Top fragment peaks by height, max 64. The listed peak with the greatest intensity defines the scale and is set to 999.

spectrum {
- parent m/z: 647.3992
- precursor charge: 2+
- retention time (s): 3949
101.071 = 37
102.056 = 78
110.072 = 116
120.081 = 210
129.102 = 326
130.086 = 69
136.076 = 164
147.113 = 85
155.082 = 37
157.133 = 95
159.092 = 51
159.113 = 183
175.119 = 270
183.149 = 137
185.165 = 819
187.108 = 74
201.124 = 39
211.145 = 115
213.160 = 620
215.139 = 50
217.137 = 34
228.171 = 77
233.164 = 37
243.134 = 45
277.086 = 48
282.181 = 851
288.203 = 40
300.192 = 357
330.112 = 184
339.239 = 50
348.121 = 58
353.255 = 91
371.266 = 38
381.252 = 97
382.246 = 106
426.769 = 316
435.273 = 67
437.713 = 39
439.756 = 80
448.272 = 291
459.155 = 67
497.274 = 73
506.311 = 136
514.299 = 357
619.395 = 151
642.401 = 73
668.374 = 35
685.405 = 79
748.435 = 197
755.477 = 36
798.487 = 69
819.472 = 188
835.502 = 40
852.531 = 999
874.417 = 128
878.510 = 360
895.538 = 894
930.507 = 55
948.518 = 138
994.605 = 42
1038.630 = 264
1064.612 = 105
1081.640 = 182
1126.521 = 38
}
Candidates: {"LVSVPLK[Carbamyl]PIER": "90%"}
Modified residues: carbamylation on K7; Elemental formula: C59H104N16O16; Precursor mass error: +1.7 ppm; Bonds covered: 7 of 10; Neutral mass: 1292.784 Da
Peak annotations: y1 +R (175.119) | y4 +PIE (514.299) | y5 +K[Carbamyl] (685.405) | y6 +L (798.487) | y7 +P (895.538) | y7++ (448.272) | y8 +V (994.605) | y9 +S (1081.640) | b2 +LV (213.160) | b3 +S (300.192) | y4-NH3 (497.274) | y5-NH3 (668.374) | y7-NH3 (878.510) | y7-NH3++ (439.756) | y9-NH3 (1064.612) | b3-H2O (282.181) | b4-H2O (381.252) | a2 (185.165) | int. VS-CO (159.113) | int. PL-CO (183.149) | int. VS (187.108) | int. PL (211.145) | int. IE-CO (215.139) | int. IE (243.134) | int. PLK[Carbamyl] (382.246) | immonium E (102.056)

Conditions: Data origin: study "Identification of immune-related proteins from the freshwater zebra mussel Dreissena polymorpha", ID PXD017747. Organism: Dreissena polymorpha. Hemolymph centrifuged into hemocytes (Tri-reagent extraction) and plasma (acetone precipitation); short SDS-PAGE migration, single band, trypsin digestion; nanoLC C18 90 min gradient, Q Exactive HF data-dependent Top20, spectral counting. For digestion, trypsin was used. Instrument of acquisition: Q Exactive HF.